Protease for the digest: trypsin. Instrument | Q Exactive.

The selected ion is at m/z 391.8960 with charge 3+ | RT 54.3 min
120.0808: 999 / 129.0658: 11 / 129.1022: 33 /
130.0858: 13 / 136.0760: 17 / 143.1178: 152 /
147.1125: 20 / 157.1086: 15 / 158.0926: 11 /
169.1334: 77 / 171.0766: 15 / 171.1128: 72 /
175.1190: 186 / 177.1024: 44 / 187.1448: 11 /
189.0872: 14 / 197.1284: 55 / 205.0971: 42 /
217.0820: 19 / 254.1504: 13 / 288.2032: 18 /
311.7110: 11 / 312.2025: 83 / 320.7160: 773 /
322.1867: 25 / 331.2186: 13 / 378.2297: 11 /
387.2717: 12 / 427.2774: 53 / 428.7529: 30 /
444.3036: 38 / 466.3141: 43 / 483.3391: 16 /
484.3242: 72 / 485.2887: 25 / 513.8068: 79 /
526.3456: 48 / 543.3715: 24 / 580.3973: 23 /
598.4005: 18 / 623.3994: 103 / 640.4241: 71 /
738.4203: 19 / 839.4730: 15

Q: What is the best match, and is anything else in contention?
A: FGLTDPVIRR [high]

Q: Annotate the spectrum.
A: y1 (175.12) | y2 (331.22) | y3 (444.30) | y4 (543.37) | y5 (640.42) | y5++ (320.72) | y6++ (378.23) | y7++ (428.75) | y9++ (513.81) | b2 (205.10) | y1-H2O (157.11) | y1-NH3 (158.09) | y3-NH3 (427.28) | y4-NH3 (526.35) | y5-NH3 (623.40) | y5-NH3++ (312.20) | y6-NH3 (738.42) | y7-NH3 (839.47) | a2 (177.10) | GL-CO internal (143.12) | PV-CO internal (169.13) | GL internal (171.11) | TD-CO internal (189.09) | PV internal (197.13) | TD internal (217.08) | PVIR internal (466.31) | F immonium (120.08)

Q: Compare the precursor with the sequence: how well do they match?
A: The error is -0.4 ppm, given a calculated m/z of 391.8961.